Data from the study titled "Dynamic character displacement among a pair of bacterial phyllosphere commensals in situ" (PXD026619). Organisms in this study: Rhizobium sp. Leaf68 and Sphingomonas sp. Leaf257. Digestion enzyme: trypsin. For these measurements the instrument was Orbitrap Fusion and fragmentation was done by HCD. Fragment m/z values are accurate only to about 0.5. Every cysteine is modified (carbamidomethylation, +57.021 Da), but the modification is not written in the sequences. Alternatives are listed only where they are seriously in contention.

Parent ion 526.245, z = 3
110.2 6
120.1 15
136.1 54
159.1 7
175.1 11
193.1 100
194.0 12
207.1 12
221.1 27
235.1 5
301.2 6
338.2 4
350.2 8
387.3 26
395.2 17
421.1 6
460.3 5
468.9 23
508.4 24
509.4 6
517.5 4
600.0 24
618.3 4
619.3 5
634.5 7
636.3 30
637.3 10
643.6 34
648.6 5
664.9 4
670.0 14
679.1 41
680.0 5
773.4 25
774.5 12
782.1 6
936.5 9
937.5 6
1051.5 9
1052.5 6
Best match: GYASFDYHQIGYR
Match confidence: secure, 99%
Calculated mass: 1575.7106 Da
Cleavages seen: 11 of 12
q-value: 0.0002
From protein: Elongation factor 4 (lepA, A0A7Y7QSE3)
Residues: 469-481
Stretches of unproven order: G1-Y2
Labelled peaks: 110.2 [immonium H] | 120.1 [immonium F] | 136.1 [immonium Y] | 175.1 [y1+] | 193.1 [a2+] | 221.1 [b2+] | 338.2 [y2+] | 387.3 [y6++] | 395.2 [y3+] | 468.9 [y7++] | 508.4 [y4+] | 509.4 [y4+ isotope] | 600.0 [y9++] | 618.3 [y5-H2O+] | 619.3 [y5-NH3+] | 634.5 [y10-H2O++] | 636.3 [y5+] | 637.3 [y5+ isotope] | 643.6 [y10++] | 670.0 [y11-H2O++] | 679.1 [y11++] | 773.4 [y6+] | 774.5 [y6+ isotope] | 936.5 [y7+] | 937.5 [y7+ isotope] | 1051.5 [y8+] | 1052.5 [y8+ isotope]